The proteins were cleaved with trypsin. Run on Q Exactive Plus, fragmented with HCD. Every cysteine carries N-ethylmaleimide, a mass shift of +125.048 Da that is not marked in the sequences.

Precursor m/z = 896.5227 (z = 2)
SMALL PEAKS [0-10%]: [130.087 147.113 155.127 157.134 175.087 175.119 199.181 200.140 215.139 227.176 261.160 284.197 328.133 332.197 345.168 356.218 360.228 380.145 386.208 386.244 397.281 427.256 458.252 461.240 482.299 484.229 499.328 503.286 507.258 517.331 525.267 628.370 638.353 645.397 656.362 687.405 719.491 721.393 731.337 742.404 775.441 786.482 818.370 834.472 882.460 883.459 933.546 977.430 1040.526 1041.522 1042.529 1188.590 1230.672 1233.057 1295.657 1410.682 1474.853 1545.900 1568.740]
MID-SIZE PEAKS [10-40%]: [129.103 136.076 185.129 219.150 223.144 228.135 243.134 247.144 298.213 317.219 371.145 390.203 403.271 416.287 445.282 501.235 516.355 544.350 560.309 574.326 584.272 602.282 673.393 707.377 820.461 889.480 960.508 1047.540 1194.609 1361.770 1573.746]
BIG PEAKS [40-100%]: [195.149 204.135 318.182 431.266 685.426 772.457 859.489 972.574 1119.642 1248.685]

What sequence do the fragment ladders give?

Charge 2+ and m/z 896.5227 put the neutral mass of the precursor at 1791.031 Da.

y ions read from the C-terminal end; the starting point is water plus a proton (19.018):
y1 147.113: +128.095 = K
y2 204.135: +57.022 = G
y3 317.219: +113.084 = L/I
y4 416.287: +99.068 = V
y5 517.331: +101.044 = T
y7 685.426: +168.095 = possibly A + P
y8 772.457: +87.031 = S
y9 859.489: +87.032 = S
y10 972.574: +113.085 = L/I
y11 1119.642: +147.068 = F
y12 1248.685: +129.043 = E
y13 1361.770: +113.085 = L/I
y14 1474.853: +113.083 = L/I
y15 1545.900: +71.047 = A
From the last y ion up to MH+: 246.14 = possibly F + V

b ions read from the N-terminal end; the starting point is a proton (1.007):
b2 247.144: +246.137 = possibly F + V
b3 318.182: +71.038 = A
b4 431.266: +113.084 = L/I
b5 544.350: +113.084 = L/I
b6 673.393: +129.043 = E
b7 820.461: +147.068 = F
b8 933.546: +113.085 = L/I

Result: <gap 246.137>ALLEFLSS<gap 168.095>TVLGK, incomplete where a mass is shown. I and L are not distinguished.

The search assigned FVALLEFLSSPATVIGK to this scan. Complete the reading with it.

FV weighs 246.137, for the gap of 246.137.
PA weighs 168.090, for the gap of 168.095.
Total: 1791.018 Da calculated, 1791.031 Da from the precursor.

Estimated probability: 99%
Assignments: 129.103 = y1-H2O; 130.087 = y1-NH3; 147.113 = y1; 157.134 = internal AL-CO; 185.129 = internal AL; 199.181 = internal LL-CO; 204.135 = y2; 215.139 = internal LE-CO; 219.150 = a2; 227.176 = internal LL; 243.134 = internal LE; 247.144 = b2; 261.160 = internal FL; 284.197 = internal VAL; 298.213 = internal ALL; 317.219 = y3; 318.182 = b3; 356.218 = internal LLE; 390.203 = internal LEF; 397.281 = internal VALL; 403.271 = a4; 416.287 = y4; 427.256 = internal ALLE; 431.266 = b4; 482.299 = internal PATVI; 499.328 = y5-H2O; 503.286 = internal LLEF; 516.355 = a5; 517.331 = y5; 544.350 = b5; 645.397 = a6; 673.393 = b6; 685.426 = y7; 772.457 = y8; 820.461 = b7; 859.489 = y9; 933.546 = b8; 972.574 = y10; 1119.642 = y11; 1230.672 = y12-H2O; 1248.685 = y12; 1361.770 = y13; 1474.853 = y14; 1545.900 = y15